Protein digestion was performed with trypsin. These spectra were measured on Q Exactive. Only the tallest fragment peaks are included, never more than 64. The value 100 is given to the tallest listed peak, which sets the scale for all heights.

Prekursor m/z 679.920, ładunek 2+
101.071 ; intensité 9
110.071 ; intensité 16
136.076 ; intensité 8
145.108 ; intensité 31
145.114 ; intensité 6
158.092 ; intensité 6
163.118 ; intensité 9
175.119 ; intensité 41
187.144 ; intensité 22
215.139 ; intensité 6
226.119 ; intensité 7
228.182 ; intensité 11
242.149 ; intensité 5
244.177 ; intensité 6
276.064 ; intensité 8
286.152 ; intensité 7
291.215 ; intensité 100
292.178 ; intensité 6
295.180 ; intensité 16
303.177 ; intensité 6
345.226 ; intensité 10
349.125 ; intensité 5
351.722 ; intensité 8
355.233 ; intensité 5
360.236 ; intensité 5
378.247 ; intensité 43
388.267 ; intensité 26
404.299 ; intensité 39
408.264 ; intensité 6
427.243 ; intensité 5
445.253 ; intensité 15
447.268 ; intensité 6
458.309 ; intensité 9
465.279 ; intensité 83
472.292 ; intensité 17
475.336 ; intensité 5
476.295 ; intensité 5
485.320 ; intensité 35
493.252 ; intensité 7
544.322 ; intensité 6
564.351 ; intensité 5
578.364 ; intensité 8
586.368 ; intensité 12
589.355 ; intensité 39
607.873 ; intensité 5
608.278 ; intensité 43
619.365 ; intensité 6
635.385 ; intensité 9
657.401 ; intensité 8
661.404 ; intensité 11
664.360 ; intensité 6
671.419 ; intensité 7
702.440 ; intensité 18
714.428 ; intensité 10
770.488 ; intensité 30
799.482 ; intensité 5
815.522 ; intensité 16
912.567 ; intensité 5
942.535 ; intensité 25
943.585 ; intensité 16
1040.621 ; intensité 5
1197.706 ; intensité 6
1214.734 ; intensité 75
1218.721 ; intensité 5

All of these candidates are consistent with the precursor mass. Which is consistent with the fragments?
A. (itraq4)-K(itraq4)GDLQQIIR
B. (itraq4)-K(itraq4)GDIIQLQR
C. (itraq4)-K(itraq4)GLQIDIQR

Candidate B. The b and y ions that match come to 7 for A, 13 for B and 5 for C.

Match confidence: 99%
Assigned peaks: 175.119: y1, 303.177: y2, 544.322: y4, 657.401: y5, 770.488: y6, 942.535: y8, 589.355: b3, 702.440: b4, 351.722: b4++, 815.522: b5, 408.264: b5++, 943.585: b6, 472.292: b6++, 158.092: y1-NH3, 286.152: y2-NH3, 355.233: internal IIQ, 101.071: imm(Q), 145.108: intact tag